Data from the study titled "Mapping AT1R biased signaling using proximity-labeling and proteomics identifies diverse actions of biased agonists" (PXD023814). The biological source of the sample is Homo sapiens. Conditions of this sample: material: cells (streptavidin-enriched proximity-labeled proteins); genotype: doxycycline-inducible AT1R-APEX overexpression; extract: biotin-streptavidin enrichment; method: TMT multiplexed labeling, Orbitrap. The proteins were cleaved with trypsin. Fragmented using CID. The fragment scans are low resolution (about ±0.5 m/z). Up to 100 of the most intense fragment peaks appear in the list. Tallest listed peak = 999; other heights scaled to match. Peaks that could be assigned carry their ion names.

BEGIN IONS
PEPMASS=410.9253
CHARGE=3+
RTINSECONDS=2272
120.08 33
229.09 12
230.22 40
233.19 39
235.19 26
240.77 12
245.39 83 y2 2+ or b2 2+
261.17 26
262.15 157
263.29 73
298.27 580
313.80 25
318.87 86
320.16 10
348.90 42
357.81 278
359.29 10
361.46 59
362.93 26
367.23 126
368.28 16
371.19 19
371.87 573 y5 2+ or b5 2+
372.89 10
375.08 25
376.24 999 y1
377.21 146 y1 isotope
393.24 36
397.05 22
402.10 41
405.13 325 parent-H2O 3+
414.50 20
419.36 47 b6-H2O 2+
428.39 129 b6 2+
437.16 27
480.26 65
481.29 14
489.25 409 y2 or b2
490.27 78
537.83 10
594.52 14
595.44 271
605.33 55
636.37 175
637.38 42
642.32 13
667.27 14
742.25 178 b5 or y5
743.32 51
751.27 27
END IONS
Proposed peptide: [TMT6plex]-MQGVPLK[TMT6plex] (0.30); or anything else (0.70)
Measured neutral mass: 1229.754 Da